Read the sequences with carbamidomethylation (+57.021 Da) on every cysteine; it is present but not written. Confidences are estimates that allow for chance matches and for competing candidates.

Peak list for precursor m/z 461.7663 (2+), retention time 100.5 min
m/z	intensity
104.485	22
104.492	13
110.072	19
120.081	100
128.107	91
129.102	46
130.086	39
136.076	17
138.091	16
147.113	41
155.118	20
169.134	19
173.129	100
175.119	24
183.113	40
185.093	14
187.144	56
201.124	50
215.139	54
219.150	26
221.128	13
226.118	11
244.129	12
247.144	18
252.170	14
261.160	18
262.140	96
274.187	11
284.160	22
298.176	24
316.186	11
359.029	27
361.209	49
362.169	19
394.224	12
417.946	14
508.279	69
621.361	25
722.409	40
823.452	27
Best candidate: VTTIFVDK
Confidence: very strong
Error: +1.0 ppm | Intensity explained: 73% | Backbone bonds with an ion: 7 of 7 | Protein's organism: Bordetella bronchiseptica
Fragment matches: 120.081 [F immonium]; 129.102 [y1-H2O]; 130.086 [y1-NH3]; 147.113 [y1]; 173.129 [a2]; 183.113 [b2-H2O]; 187.144 [TI-CO internal]; 201.124 [b2]; 215.139 [TI internal]; 219.150 [FV-CO internal]; 244.129 [y2-H2O]; 247.144 [FV internal]; 261.160 [IF internal]; 262.140 [y2]; 284.160 [b3-H2O]; 298.176 [TTI-H2O internal]; 316.186 [TTI internal]; 361.209 [y3]; 362.169 [FVD internal]; 508.279 [y4]; 621.361 [y5]; 722.409 [y6]; 823.452 [y7]

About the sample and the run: The sample was taken from Bordetella bronchiseptica. Sample conditions: material: cells; medium: Stainer-Scholte medium. Protease used: trypsin. The mass spectrometer used for acquisition was Q Exactive.